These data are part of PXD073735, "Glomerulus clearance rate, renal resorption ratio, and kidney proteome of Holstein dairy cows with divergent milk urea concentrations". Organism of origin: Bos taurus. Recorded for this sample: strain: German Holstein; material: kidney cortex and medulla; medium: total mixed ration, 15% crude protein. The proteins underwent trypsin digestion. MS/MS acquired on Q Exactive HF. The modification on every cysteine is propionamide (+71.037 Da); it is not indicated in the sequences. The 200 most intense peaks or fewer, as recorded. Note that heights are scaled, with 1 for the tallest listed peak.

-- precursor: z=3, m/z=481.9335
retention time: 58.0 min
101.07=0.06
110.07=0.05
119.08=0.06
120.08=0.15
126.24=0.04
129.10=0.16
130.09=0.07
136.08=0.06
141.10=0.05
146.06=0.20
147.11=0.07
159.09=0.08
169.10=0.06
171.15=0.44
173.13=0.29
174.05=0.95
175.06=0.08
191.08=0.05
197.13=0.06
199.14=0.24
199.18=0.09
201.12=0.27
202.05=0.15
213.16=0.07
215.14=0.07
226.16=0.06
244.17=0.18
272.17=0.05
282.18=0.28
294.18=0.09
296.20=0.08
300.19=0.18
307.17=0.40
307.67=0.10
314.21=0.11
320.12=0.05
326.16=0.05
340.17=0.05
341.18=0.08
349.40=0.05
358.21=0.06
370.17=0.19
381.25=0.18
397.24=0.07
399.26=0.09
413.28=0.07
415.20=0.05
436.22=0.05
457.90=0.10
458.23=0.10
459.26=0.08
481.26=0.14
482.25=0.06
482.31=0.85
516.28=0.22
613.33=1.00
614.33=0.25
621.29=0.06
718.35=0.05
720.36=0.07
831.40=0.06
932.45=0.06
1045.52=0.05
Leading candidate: VVTVLTW[Dioxidation]PGTNPK (fairly confident)
PTMs: dioxidation on W7
Molecular formula: C66H106N16O20
Share of listed intensity explained: 59%
Backbone bonds with an ion: 11 of 12
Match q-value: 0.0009
Protein match: N-acyl-aliphatic-L-amino acid amidohydrolase (ACY1, F6REA4)
Residues: 59-71
Species: Bos taurus
Neutral mass: 1442.779 Da
Residues the ladder does not order: none
Identified fragments:
mz,ion
129.10,y1-H2O+
130.09,y1-NH3+
147.11,y1+
159.09,immonium W
171.15,a2+
173.13,int. VT-CO
197.13,int. LT-H2O
199.14,b2+
201.12,int. VT
213.16,int. VL
215.14,int. LT
226.16,y2-H2O+
244.17,y2+
282.18,b3-H2O+
296.20,int. TVL-H2O
300.19,b3+
307.17,y6++
307.67,y6++ 13C
314.21,int. TVL
320.12,int. TW[Dioxidation]
341.18,y3-NH3+
358.21,y3+
370.17,int. PGTN
381.25,b4-H2O+
399.26,b4+
413.28,int. VTVL
459.26,y4+
516.28,y5+
613.33,y6+
614.33,y6+ 13C
831.40,y7+
932.45,y8+
1045.52,y9+